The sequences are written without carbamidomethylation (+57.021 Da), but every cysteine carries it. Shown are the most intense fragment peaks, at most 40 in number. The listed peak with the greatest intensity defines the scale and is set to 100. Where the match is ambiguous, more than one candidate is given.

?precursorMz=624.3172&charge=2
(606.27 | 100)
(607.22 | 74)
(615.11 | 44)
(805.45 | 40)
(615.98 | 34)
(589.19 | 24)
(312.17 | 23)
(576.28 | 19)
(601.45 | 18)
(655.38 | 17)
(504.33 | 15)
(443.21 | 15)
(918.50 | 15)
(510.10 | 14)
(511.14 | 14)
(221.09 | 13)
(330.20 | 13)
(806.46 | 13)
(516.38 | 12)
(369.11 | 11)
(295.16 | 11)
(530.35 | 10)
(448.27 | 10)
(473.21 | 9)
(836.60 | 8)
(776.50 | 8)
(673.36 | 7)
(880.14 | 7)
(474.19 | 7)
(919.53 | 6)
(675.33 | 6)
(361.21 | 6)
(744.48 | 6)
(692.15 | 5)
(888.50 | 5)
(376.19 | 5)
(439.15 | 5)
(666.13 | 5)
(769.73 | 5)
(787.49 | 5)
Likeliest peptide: DTLLWN(+0.98)KNDK (0.98)
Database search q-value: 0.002
Ions assigned: {"615.11": "precursor-18^2", "805.45": "y6", "312.17": "b3-18", "504.33": "y4", "443.21": "b4", "918.50": "y7", "330.20": "b3", "806.46": "y6 isotope", "516.38": "y8^2", "919.53": "y7 isotope", "744.48": "b6", "376.19": "y3", "787.49": "y6-18"}

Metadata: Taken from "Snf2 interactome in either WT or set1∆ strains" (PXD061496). Species of origin: Saccharomyces cerevisiae. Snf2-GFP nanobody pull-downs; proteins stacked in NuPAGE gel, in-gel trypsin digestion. Sample details: material: Snf2-GFP affinity purification; extract: GFP nanobody pull-down, in-gel trypsin digest. Digestion was done with trypsin. The mass spectrometer was Orbitrap Fusion. MS2 resolution: low (0.5 m/z tolerance).